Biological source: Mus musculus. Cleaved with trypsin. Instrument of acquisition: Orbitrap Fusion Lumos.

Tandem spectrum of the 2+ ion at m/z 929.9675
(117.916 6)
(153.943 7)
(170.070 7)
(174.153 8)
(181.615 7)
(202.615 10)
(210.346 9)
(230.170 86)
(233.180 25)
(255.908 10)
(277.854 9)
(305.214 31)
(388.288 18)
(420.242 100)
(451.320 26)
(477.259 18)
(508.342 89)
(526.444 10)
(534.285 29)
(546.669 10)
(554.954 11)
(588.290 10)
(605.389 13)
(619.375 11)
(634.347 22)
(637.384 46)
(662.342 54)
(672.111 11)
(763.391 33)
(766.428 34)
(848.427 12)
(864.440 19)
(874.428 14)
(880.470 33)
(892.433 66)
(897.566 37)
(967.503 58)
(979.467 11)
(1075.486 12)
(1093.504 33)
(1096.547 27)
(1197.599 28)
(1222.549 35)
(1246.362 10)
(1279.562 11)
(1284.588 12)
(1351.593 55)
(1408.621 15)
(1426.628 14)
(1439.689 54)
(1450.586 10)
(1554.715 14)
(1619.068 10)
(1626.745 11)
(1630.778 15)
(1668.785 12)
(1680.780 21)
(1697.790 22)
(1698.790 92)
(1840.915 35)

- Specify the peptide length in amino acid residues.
  Residues: 12.

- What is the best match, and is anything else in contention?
  [TMTpro]-DGGQTESNEEGK[TMTpro] (prob. 99%)

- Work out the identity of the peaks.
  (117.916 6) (?)
(153.943 7) (?)
(170.070 7) (?)
(174.153 8) (?)
(181.615 7) (?)
(202.615 10) (?)
(210.346 9) (?)
(230.170 86) (?)
(233.180 25) (?)
(255.908 10) (?)
(277.854 9) (?)
(305.214 31) (tag ion)
(388.288 18) (?)
(420.242 100) (b1)
(451.320 26) (y1)
(477.259 18) (b2)
(508.342 89) (y2)
(526.444 10) (?)
(534.285 29) (b3)
(546.669 10) (?)
(554.954 11) (?)
(588.290 10) (?)
(605.389 13) (?)
(619.375 11) (y3-H2O)
(634.347 22) (a4)
(637.384 46) (y3)
(662.342 54) (b4)
(672.111 11) (?)
(763.391 33) (b5)
(766.428 34) (y4)
(848.427 12) (?)
(864.440 19) (a6)
(874.428 14) (b6-H2O)
(880.470 33) (y5)
(892.433 66) (b6)
(897.566 37) (?)
(967.503 58) (y6)
(979.467 11) (b7)
(1075.486 12) (?)
(1093.504 33) (b8)
(1096.547 27) (y7)
(1197.599 28) (y8)
(1222.549 35) (b9)
(1246.362 10) (?)
(1279.562 11) (?)
(1284.588 12) (?)
(1351.593 55) (b10)
(1408.621 15) (b11)
(1426.628 14) (?)
(1439.689 54) (y11)
(1450.586 10) (?)
(1554.715 14) (?)
(1619.068 10) (?)
(1626.745 11) (?)
(1630.778 15) (?)
(1668.785 12) (?)
(1680.780 21) (?)
(1697.790 22) (?)
(1698.790 92) (?)
(1840.915 35) (?)